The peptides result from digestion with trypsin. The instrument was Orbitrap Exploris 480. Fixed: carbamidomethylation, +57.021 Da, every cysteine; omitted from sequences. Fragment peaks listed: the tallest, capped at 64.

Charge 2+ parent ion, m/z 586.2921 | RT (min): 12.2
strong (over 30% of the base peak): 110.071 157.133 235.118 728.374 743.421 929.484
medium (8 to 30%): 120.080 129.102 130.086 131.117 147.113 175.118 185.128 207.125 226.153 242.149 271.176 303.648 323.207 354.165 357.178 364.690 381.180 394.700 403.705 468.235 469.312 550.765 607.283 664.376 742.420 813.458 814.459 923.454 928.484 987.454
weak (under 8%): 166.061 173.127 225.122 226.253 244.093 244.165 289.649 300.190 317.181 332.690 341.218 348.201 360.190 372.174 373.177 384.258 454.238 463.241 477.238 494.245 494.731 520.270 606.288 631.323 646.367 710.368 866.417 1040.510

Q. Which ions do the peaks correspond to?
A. 147.113: y(1), 381.180: y(3), 631.323: y(5), 728.374: y(6), 364.690: y(6)(2+), 987.454: y(9), 185.128: b(2), 242.149: b(3), 129.102: y(1)-18, 130.086: y(1)-17, 317.181: y(3)-64, 477.238: y(4)-17, 664.376: y(6)-64, 710.368: y(6)-18, 332.690: y(6)-64(2+), 923.454: y(9)-64, 157.133: a(2), 348.201: int. PHI, 110.071: Imm-H

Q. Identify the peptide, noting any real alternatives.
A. ALGSDPHISM[Oxidation]K
Conf.: 99%

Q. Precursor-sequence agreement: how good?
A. Theory gives m/z 586.2924; the error is then -0.6 ppm.